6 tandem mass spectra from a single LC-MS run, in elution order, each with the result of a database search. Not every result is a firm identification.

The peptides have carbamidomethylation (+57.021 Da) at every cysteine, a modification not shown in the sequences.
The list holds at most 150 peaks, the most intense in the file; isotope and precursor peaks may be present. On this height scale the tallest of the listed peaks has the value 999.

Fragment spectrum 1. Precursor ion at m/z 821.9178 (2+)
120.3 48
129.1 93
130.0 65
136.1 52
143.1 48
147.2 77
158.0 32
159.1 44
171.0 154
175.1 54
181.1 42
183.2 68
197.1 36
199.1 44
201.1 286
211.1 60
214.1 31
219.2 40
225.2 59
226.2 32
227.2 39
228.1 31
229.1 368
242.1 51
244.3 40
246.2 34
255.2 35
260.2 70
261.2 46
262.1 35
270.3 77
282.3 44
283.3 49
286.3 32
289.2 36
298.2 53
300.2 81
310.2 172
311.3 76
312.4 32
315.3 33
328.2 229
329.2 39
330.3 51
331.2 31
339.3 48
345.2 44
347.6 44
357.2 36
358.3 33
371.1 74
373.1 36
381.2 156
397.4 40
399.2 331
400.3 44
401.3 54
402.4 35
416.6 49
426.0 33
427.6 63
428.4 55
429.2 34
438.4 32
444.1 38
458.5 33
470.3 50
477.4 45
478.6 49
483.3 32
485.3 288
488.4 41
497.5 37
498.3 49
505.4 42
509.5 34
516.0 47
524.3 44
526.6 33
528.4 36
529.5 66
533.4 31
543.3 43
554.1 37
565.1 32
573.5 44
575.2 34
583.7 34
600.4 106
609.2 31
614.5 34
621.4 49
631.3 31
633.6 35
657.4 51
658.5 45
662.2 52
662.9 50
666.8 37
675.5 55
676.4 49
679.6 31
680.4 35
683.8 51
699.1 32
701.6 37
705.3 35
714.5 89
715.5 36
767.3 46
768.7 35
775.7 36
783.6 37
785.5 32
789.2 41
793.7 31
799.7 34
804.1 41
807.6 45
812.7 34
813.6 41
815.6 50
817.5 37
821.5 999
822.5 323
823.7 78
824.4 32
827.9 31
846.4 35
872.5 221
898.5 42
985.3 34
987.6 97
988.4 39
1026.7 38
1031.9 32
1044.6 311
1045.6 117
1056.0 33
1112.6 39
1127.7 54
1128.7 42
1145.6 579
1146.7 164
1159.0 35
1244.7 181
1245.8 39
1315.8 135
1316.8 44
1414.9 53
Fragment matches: none made
Sequence: unassigned

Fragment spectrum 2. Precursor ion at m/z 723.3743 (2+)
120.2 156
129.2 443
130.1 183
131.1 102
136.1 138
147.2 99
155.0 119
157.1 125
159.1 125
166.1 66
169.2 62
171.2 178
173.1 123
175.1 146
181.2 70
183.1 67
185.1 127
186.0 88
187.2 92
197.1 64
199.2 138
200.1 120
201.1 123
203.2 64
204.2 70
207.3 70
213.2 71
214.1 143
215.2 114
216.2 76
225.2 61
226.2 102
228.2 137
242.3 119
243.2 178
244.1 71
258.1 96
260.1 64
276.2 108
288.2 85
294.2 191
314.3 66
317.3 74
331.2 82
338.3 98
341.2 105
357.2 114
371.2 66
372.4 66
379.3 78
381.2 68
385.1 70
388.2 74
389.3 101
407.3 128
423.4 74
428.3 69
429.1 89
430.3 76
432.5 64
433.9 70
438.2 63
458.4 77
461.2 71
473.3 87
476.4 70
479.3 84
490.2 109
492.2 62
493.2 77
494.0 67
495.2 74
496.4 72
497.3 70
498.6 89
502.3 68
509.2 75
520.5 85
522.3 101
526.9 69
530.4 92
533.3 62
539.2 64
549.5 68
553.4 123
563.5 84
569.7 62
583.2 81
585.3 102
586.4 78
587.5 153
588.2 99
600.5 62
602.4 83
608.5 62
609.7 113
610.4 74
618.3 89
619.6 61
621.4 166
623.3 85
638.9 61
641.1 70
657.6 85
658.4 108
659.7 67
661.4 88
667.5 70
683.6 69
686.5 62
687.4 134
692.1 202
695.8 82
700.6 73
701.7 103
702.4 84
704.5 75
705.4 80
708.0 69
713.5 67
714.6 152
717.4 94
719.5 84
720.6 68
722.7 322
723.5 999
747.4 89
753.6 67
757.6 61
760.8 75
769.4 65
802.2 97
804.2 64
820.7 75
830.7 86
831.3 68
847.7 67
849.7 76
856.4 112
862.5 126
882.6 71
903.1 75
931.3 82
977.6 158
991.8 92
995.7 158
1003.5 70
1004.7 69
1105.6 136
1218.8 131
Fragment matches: y1 175.1, y2 288.2, y5 587.5, y7 862.5, y8 977.6, y9 1105.6, y10 1218.8, b2 228.2, b3 341.2, parent-H2O^2 714.6
Sequence: NILKDCDAEVLR
Match probability: 95%

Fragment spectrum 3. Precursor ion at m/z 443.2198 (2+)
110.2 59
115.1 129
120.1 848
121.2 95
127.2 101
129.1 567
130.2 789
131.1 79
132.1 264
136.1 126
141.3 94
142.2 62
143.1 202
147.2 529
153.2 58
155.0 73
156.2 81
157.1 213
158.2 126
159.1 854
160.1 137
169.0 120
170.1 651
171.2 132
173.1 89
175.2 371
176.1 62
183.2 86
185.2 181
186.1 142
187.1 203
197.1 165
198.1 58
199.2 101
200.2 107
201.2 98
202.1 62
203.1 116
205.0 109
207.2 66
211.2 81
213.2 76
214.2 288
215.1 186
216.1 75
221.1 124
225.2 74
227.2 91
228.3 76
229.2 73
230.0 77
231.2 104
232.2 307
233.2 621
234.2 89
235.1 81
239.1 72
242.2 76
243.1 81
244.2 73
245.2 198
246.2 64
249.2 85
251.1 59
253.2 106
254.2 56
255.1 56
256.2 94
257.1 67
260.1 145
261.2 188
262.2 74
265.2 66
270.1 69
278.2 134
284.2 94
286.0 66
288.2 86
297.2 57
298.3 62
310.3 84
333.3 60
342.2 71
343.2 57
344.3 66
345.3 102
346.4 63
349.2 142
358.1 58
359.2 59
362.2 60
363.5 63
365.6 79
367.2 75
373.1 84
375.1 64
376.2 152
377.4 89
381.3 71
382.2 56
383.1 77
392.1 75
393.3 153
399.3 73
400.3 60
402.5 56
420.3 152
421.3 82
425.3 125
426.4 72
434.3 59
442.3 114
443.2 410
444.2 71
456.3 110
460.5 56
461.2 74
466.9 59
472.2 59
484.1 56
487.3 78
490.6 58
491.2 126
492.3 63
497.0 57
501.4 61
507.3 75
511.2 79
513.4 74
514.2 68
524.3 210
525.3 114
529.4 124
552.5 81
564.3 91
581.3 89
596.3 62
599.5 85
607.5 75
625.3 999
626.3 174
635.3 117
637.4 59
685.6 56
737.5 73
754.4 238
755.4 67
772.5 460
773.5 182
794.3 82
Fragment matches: y1 175.2, y3 393.3, y4 524.3, y5 625.3, y6 772.5, b2 261.2, b3 362.2, y2-NH3 245.2, y3-NH3 376.2, y4-NH3 507.3, b3-H2O 344.3, a2 233.2, imm(F) 120.1, y5 isotope 626.3, y6 isotope 773.5
Sequence: IFTMMSR
Match probability: 95%

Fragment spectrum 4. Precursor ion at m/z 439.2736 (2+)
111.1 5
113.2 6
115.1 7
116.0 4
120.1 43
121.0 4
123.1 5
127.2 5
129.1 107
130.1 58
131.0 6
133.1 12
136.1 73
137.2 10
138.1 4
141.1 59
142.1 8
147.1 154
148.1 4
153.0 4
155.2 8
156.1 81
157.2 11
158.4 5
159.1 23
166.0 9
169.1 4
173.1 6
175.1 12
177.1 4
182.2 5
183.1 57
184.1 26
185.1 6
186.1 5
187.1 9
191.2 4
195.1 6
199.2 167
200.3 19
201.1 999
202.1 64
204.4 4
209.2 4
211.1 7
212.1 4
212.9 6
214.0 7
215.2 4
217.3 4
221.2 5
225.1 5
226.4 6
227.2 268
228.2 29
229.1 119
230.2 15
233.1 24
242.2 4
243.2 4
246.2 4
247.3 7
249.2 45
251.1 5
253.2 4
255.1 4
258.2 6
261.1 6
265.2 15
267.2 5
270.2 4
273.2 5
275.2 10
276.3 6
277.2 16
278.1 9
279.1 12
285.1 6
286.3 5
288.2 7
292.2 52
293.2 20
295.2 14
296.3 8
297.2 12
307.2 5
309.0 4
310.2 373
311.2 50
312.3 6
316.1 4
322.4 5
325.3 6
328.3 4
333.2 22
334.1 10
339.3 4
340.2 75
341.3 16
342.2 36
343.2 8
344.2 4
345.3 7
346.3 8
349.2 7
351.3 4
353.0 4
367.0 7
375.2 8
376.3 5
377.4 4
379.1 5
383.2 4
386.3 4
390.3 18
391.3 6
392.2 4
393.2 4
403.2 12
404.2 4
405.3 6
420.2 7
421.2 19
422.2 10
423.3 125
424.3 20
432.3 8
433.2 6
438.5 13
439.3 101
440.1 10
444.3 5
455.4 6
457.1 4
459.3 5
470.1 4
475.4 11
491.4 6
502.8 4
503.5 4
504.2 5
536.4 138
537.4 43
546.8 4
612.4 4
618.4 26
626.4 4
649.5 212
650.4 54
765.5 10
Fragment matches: y1 147.1, y2 310.2, y3 423.3, y4 536.4, y5 649.5, b2 229.1, b3 342.2, y1-H2O 129.1, y2-H2O 292.2, a2 201.1, imm(Y) 136.1, y3 isotope 424.3, y4 isotope 537.4, y5 isotope 650.4
Sequence: DIILIYK
Match probability: 85%
Other possibilities: something else (15%)

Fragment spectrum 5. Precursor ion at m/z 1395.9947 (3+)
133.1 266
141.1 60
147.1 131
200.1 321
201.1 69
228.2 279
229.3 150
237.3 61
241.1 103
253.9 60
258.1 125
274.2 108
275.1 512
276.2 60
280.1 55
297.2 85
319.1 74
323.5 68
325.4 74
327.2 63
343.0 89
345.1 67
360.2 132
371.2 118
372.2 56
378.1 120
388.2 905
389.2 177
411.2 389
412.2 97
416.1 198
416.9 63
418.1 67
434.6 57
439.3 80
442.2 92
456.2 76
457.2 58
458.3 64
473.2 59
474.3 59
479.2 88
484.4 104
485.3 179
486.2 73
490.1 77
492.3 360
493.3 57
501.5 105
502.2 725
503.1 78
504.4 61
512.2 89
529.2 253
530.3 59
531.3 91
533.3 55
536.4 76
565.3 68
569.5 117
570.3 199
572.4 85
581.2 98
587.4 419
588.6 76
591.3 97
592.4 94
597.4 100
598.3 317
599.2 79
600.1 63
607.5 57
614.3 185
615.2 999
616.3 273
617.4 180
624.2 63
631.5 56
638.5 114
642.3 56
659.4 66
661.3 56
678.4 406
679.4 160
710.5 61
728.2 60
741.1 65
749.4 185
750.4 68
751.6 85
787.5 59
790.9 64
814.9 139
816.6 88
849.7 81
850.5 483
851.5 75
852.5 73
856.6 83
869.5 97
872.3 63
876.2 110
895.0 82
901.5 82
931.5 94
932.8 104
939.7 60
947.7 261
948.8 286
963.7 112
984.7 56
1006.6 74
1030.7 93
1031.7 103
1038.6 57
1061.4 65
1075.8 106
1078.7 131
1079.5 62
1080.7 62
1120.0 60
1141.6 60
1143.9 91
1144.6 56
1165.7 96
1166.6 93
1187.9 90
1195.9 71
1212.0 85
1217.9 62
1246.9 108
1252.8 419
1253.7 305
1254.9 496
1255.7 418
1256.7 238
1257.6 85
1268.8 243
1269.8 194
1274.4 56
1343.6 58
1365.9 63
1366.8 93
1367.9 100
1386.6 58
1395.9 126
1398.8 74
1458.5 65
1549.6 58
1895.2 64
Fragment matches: none made
Sequence: no confident match

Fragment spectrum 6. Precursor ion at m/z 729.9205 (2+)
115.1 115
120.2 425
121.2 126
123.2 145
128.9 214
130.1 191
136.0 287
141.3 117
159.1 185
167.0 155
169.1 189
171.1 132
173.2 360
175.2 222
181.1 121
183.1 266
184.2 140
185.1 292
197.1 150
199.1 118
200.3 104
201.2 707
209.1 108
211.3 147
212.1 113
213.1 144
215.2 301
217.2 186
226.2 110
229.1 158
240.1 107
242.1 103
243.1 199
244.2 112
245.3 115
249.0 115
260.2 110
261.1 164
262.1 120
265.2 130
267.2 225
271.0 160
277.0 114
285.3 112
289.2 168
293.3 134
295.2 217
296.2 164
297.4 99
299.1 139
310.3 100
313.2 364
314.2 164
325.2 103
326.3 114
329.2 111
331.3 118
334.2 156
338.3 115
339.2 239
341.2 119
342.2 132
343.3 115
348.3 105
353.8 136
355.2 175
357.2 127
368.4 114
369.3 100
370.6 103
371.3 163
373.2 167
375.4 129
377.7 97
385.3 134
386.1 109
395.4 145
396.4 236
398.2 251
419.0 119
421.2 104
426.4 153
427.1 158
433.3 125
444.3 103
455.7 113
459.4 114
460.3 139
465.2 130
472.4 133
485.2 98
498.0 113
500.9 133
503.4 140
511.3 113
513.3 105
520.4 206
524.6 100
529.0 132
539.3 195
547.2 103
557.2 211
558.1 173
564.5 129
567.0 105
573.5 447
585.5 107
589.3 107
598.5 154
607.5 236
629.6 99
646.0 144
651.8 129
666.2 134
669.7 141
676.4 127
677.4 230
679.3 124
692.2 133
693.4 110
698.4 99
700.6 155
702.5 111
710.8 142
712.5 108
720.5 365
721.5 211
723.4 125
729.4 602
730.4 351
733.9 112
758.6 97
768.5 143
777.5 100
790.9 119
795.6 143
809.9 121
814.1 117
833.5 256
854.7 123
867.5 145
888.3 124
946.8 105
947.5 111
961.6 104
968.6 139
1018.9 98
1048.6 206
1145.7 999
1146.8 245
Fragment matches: none made
Sequence: unknown

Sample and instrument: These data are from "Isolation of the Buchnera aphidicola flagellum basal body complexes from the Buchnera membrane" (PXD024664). The sample is from Buchnera aphidicola str. APS (Acyrthosiphon pisum). Tests a procedure to isolate flagellum basal body complexes from the membrane of the aphid endosymbiont Buchnera aphidicola. Samples were taken at five successive purification steps (lysate, pH 10, first spin, third spin, final pellet) and analysed by proteomics to follow the enrichment of flagellum-related proteins. Recorded for this sample: strain: APS (symbiont of Acyrthosiphon pisum); material: Buchnera cells isolated from pea aphids; host: Acyrthosiphon pisum line LSR1, 4th instar. Protease for the digest: trypsin. MS/MS acquired on Orbitrap Fusion. The fragment scans are low resolution (about ±0.5 m/z).